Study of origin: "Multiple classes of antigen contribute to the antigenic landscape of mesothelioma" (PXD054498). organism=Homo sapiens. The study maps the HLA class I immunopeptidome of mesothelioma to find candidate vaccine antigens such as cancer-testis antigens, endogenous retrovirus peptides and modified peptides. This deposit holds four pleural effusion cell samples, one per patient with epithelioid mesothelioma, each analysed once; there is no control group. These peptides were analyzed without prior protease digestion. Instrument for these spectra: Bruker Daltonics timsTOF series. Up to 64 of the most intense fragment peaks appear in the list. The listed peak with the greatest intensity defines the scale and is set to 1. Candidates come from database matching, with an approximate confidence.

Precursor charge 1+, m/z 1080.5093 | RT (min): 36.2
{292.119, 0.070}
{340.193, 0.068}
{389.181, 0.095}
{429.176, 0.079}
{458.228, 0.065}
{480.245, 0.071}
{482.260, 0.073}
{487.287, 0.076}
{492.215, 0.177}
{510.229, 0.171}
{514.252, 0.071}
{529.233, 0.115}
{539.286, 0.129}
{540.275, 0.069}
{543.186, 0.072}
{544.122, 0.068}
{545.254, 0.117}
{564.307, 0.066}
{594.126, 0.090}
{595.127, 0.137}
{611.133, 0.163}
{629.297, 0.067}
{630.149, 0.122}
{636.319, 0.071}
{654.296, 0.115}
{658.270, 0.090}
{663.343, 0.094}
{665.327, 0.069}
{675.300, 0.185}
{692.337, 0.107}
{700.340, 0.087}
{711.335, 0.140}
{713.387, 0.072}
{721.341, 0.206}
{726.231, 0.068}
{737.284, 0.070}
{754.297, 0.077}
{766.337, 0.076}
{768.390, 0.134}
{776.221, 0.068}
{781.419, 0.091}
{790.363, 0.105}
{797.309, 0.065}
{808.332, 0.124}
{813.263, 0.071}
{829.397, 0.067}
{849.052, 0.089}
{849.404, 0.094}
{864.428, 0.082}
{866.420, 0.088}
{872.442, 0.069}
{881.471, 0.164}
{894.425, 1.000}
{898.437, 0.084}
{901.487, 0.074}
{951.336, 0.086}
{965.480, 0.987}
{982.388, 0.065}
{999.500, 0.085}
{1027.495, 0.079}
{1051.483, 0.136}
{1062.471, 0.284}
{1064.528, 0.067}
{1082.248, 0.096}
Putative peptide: DVRSSFPSW (probable)
PTMs: none
Molecular formula: C49H69N13O15
Calculated mass: 1079.5036 Da
Error: -1.5 ppm
Bonds covered: 6 of 8
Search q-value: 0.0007
Source protein: CST complex subunit CTC1 (CTC1, Q2NKJ3)
Species: Homo sapiens
Residues whose order the peaks leave open: R3-S4, S8-W9
Fragment ions:
{292.119, 0.070} y2
{340.193, 0.068} ?
{389.181, 0.095} y3
{429.176, 0.079} ?
{458.228, 0.065} b4
{480.245, 0.071} ?
{482.260, 0.073} ?
{487.287, 0.076} ?
{492.215, 0.177} ?
{510.229, 0.171} ?
{514.252, 0.071} ?
{529.233, 0.115} ?
{539.286, 0.129} ?
{540.275, 0.069} ?
{543.186, 0.072} ?
{544.122, 0.068} ?
{545.254, 0.117} b5
{564.307, 0.066} ?
{594.126, 0.090} ?
{595.127, 0.137} ?
{611.133, 0.163} ?
{629.297, 0.067} ?
{630.149, 0.122} ?
{636.319, 0.071} ?
{654.296, 0.115} ?
{658.270, 0.090} ?
{663.343, 0.094} ?
{665.327, 0.069} ?
{675.300, 0.185} b6-17
{692.337, 0.107} b6
{700.340, 0.087} ?
{711.335, 0.140} ?
{713.387, 0.072} ?
{721.341, 0.206} ?
{726.231, 0.068} ?
{737.284, 0.070} ?
{754.297, 0.077} ?
{766.337, 0.076} ?
{768.390, 0.134} ?
{776.221, 0.068} ?
{781.419, 0.091} ?
{790.363, 0.105} ?
{797.309, 0.065} ?
{808.332, 0.124} ?
{813.263, 0.071} ?
{829.397, 0.067} ?
{849.052, 0.089} ?
{849.404, 0.094} y7-17
{864.428, 0.082} ?
{866.420, 0.088} y7
{872.442, 0.069} ?
{881.471, 0.164} ?
{894.425, 1.000} ?
{898.437, 0.084} ?
{901.487, 0.074} ?
{951.336, 0.086} ?
{965.480, 0.987} y8
{982.388, 0.065} ?
{999.500, 0.085} ?
{1027.495, 0.079} ?
{1051.483, 0.136} ?
{1062.471, 0.284} prec-18
{1064.528, 0.067} ?
{1082.248, 0.096} ?